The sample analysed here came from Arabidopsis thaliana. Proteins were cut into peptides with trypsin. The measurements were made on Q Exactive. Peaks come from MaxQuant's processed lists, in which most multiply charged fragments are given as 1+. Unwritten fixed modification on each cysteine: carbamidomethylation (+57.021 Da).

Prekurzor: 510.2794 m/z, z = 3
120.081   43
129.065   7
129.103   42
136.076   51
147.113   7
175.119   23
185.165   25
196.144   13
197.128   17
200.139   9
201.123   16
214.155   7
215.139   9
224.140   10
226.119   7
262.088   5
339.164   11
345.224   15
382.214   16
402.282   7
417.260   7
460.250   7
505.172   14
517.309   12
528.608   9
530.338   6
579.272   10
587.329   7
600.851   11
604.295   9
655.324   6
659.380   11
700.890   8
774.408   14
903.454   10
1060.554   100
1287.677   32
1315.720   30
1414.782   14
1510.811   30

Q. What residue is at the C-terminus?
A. It is arginine (R).

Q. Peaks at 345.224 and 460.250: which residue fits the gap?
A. The gap amounts to 115.026; the matching residue is aspartate (D) at residue mass 115.027.

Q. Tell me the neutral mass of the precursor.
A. Subtract 1.00728 from the m/z and multiply the result by 3: 1527.816 Da.

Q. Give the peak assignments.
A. imm(F) = 120.081 | y1 = 175.119 | a2 = 214.155 | b2-H2O = 224.140 | b3-NH3 = 339.164 | y3 = 345.224 | y6²⁺ = 382.214 | y4 = 460.250 | y12²⁺ = 700.890 | y9 = 1060.554 | y11 = 1287.677

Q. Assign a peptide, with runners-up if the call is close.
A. QLNIPAEFRDGLR
Chance of being right: 0.99
Other contenders: none found

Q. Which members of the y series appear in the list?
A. y1, y3, y4, y6, y9, y11 and y12.

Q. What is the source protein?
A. Acetylglutamate kinase, chloroplastic (NAGK, Q9SCL7), residues 136 to 148 (shared; other genes: 2).

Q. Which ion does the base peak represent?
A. Peak m/z 1060.554 -> y9: the last 9 residues (PAEFRDGLR), charge 1+.

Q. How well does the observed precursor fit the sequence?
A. Error in ppm: +0.4 (calculated m/z 510.2792).